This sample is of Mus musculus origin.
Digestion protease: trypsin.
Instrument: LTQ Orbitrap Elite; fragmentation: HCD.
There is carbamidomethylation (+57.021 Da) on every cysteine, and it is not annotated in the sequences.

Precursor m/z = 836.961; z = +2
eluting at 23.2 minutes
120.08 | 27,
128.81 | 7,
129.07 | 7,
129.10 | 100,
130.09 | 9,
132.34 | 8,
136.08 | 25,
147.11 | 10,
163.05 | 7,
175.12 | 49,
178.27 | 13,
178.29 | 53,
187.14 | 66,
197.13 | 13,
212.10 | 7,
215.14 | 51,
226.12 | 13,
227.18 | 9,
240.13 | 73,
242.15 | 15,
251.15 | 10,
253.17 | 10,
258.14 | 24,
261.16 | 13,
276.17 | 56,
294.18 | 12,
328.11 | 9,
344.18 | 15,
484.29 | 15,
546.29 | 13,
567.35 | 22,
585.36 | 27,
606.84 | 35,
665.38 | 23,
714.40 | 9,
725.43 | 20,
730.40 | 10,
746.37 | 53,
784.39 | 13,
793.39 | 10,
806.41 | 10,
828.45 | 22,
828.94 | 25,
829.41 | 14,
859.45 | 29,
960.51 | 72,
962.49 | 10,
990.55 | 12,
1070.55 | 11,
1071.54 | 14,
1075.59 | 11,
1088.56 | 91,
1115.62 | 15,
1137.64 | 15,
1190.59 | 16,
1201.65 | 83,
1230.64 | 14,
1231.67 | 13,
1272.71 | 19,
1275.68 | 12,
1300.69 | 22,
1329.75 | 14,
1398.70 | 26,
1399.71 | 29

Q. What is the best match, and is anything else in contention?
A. TLEKLQTIAEEIER
Confidence: 0.99

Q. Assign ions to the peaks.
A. 175.12 -> y1, 546.29 -> y4, 746.37 -> y6, 859.45 -> y7, 960.51 -> y8, 1088.56 -> y9, 1201.65 -> y10, 1329.75 -> y11, 665.38 -> y11²⁺, 215.14 -> b2, 344.18 -> b3, 585.36 -> b5, 1070.55 -> y9-H2O, 1071.54 -> y9-NH3, 197.13 -> b2-H2O, 567.35 -> b5-H2O, 187.14 -> a2, 828.45 -> parent-NH3²⁺, 240.13 -> int. EK-H2O, 242.15 -> int. LQ, 258.14 -> int. EK

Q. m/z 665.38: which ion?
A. m/z: 665.38 | Ion: y11²⁺ | Description: the last 11 residues (KLQTIAEEIER), charge 2+

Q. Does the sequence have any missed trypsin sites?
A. The missed-cleavage count is 1, with no cut after K4.